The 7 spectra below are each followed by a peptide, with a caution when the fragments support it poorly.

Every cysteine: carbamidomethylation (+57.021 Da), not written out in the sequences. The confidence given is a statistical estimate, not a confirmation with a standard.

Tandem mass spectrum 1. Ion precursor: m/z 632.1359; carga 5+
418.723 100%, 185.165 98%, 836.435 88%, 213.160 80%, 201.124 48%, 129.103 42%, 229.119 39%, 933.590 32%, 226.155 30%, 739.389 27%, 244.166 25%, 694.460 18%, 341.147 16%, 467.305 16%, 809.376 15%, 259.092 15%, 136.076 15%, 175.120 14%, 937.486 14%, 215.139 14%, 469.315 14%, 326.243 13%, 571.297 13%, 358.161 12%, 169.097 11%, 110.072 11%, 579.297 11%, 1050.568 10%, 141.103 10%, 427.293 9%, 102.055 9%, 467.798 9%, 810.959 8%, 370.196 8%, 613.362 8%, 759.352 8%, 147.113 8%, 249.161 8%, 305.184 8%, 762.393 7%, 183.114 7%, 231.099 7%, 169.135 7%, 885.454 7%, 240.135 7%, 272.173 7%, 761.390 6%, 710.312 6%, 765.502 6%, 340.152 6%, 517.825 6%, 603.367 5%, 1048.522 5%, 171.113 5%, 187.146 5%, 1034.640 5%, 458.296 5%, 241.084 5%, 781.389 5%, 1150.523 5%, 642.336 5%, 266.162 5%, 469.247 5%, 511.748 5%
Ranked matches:
  VLVEEVEDEDLHKPVSSSETPAAPKPKPK selected as M+1, very likely, 90%
Chemical formula: C139H227N35O48
Order taken from the database: V1-L2, V3-K13, P14-E19, P21-A22, P24-K25, P26-K27
Assigned peaks: 102.055 imm E, 110.072 imm H, 129.103 y1-H2O, 147.113 y1, 185.165 a2, 213.160 b2, 226.155 y2-H2O, 240.135 int PAA, 244.166 y2, 340.152 int VEE-H2O, 358.161 int VEE, 467.305 y9++, 469.315 y4, 517.825 y10++, 694.460 y6, 765.502 y7, 810.959 y16++, 933.590 y9, 1034.640 y10

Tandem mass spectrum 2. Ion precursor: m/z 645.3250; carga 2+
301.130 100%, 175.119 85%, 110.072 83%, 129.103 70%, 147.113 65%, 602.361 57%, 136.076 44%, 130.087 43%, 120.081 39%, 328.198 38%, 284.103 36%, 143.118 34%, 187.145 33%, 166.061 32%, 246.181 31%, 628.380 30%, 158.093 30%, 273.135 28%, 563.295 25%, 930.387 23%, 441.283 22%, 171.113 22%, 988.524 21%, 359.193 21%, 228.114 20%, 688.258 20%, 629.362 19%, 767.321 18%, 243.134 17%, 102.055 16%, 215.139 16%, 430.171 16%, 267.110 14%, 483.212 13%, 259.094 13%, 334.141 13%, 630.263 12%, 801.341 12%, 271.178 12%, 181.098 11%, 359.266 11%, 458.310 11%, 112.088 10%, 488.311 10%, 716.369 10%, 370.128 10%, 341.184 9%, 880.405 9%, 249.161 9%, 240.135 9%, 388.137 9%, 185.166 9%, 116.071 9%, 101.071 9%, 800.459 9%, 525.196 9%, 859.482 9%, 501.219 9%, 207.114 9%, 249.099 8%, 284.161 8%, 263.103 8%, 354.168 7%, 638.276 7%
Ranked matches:
  YHEEEIELVK selected as M+1, near certain, 99%
Chemical formula: C58H89N13O20
Order taken from the database: none
Assigned peaks: 102.055 imm E, 110.072 imm H, 129.103 y1-H2O, 130.087 y1-NH3, 136.076 imm Y, 147.113 y1, 246.181 y2, 273.135 a2, 301.130 b2, 359.266 y3, 370.128 int EEE-H2O, 388.137 int EEE, 430.171 b3, 488.311 y4, 501.219 int EEEI, 525.196 int HEEE, 563.295 y9++, 688.258 b5, 801.341 b6, 859.482 y7, 930.387 b7, 988.524 y8

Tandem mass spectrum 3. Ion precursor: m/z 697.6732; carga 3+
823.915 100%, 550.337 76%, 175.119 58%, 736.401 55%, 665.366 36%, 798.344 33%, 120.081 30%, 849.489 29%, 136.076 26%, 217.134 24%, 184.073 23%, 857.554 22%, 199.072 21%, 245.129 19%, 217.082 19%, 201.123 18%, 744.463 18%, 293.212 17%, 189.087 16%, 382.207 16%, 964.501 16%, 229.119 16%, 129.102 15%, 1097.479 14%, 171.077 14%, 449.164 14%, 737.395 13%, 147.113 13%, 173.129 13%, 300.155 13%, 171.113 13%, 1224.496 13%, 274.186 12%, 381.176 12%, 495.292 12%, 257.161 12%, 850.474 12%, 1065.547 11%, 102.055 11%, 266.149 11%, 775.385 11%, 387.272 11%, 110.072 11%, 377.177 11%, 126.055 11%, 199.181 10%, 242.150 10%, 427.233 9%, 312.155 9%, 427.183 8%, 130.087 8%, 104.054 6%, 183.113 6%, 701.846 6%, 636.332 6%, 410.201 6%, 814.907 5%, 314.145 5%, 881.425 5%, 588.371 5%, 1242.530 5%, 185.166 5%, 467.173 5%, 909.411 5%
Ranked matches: unidentified

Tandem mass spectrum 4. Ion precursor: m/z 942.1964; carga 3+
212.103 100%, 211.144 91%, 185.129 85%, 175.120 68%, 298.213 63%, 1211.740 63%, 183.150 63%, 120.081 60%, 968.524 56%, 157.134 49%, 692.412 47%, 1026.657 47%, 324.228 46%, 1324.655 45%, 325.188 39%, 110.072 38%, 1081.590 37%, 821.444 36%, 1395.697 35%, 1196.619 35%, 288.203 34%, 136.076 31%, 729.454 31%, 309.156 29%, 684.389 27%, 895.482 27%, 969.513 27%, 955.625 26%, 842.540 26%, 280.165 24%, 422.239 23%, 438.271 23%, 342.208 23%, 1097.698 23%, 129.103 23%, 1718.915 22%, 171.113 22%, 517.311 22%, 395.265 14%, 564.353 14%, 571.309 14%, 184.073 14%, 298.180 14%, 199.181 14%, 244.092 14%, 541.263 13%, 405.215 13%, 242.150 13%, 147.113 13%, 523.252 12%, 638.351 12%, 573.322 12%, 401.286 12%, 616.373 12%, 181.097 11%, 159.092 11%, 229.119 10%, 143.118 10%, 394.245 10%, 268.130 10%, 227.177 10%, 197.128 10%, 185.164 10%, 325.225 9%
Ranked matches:
  ALLLDSAPNPLPLLAGADLFEQYLLR selected as M+1, near certain, 98%
Chemical formula: C132H211N31O37
Order taken from the database: A1-L2, L4-A7, P8-N9, P10-L11, P12-A17
Assigned peaks: 120.081 imm F, 136.076 imm Y, 157.134 a2, 175.120 y1, 185.129 b2, 242.150 int LAG, 244.092 int GAD, 288.203 y2, 298.213 b3, 309.156 int PNP, 324.228 int LPL, 325.188 int NPL, 395.265 int PLLA, 401.286 y3, 405.215 int QYL, 422.239 int PNPL, 564.353 y4, 684.389 b7, 692.412 y5, 821.444 y6, 895.482 b9, 968.524 y7, 1081.590 y8, 1196.619 y9, 1718.915 y15

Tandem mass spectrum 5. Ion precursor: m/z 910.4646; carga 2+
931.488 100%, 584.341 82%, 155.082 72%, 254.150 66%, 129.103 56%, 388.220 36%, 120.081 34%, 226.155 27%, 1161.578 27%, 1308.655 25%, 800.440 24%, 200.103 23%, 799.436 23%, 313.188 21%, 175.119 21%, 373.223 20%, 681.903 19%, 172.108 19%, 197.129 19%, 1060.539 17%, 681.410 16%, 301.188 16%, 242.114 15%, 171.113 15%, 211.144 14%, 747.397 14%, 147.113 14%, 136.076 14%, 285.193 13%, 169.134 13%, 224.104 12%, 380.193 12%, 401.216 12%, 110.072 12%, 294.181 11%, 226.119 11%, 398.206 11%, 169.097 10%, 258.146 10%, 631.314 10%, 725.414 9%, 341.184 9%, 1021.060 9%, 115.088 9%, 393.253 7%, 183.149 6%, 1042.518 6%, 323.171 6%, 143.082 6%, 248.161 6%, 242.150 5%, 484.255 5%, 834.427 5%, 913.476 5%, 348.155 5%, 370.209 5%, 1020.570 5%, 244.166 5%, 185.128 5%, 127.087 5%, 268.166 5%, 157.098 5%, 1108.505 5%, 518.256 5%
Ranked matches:
  IGSPGVFTEPSYPVSGPK selected as M+1, near certain, 99%
Chemical formula: C84H127N19O26
Order taken from the database: I1-G2, P4-V6, P13-V14
Assigned peaks: 120.081 imm F, 129.103 y1-H2O, 136.076 imm Y, 147.113 y1, 171.113 b2, 224.104 int GSP-H2O, 226.155 y2-H2O, 242.114 int GSP, 244.166 y2, 254.150 int PGV, 258.146 b3, 301.188 y3, 341.184 int SPGV, 348.155 int PSY, 370.209 y4-H2O, 388.220 y4, 401.216 int PGVF, 584.341 y6, 631.314 int PGVFTE, 747.397 y7, 834.427 y8, 913.476 y9-H2O, 931.488 y9, 1042.518 y10-H2O, 1060.539 y10, 1161.578 y11, 1308.655 y12

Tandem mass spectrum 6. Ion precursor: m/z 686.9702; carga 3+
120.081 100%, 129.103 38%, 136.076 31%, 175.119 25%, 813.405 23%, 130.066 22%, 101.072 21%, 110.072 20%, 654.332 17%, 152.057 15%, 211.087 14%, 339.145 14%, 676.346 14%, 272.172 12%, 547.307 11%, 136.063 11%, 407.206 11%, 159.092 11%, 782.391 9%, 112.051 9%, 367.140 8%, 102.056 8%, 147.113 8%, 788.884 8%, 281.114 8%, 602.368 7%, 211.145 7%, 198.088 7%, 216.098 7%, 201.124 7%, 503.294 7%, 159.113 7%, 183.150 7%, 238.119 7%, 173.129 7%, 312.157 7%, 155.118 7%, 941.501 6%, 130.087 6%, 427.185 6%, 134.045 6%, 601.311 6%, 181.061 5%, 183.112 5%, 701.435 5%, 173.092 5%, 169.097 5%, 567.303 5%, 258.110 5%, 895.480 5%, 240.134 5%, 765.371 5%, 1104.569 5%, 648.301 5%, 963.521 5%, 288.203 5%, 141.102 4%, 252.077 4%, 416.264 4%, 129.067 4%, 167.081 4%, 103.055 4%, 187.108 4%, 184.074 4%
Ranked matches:
  QS[+79.9663]WSQEQYKHEMQLR selected as M+1, likely, 80%
  QSWS[+79.9663]QEQYKHEMQLR selected as M+1, long shot, 15%
Positional isomers that this scan does not fully resolve.
Assigned peaks (top candidate): 101.072 a1, 102.056 imm E, 110.072 imm H, 136.076 imm Y, 159.092 imm W, 175.119 y1, 198.088 b2-H3PO4, 288.203 y2, 407.206 y6++, 416.264 y3, 547.307 y4, 676.346 y5, 788.884 y12++, 813.405 y6, 941.501 y7, 1104.569 y8

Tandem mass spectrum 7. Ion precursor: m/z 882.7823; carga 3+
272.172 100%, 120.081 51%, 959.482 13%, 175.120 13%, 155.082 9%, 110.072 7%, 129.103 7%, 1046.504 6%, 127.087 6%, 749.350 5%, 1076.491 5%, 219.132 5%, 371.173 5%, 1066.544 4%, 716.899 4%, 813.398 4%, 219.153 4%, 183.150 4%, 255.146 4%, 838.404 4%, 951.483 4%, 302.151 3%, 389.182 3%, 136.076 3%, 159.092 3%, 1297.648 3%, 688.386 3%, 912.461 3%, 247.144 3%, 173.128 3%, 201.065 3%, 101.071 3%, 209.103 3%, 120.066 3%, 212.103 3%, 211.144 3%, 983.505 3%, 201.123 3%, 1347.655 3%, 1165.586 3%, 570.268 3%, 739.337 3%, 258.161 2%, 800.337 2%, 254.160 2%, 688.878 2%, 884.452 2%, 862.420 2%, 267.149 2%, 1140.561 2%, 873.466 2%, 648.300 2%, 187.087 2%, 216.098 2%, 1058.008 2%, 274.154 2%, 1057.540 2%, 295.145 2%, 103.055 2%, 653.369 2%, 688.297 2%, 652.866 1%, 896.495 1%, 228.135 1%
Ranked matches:
  VWKDHFVASLNPGFSPLTSSSDPR selected as M+2, very likely, 90%
Chemical formula: C120H178N32O36
Order taken from the database: V1-F6, S9-N11, P12-F14, S19-D22
Assigned peaks: 110.072 imm H, 120.081 imm F, 127.087 int PG-CO, 155.082 int PG, 159.092 imm W, 173.128 int SL-CO, 175.120 y1, 183.150 int PL-CO, 201.123 int SL, 211.144 int PL, 212.103 int NP, 228.135 int LN, 247.144 int FV, 254.160 y2-H2O, 255.146 y2-NH3, 258.161 a2, 272.172 y2, 302.151 int PGF, 389.182 int PGFS, 648.300 y6, 749.350 y7, 813.398 b6, 862.420 y8, 912.461 b7, 959.482 y9, 983.505 b8, 1046.504 y10, 1297.648 b11, 1347.655 y13

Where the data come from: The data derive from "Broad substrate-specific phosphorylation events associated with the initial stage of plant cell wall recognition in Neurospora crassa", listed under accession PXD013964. The sample analysed here came from Neurospora crassa. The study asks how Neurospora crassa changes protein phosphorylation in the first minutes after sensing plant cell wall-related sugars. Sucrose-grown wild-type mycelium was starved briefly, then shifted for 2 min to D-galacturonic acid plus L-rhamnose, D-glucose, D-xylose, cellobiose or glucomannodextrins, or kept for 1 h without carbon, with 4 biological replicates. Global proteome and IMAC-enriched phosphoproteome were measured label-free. Cleavage enzyme: trypsin. The spectra were recorded on Q Exactive.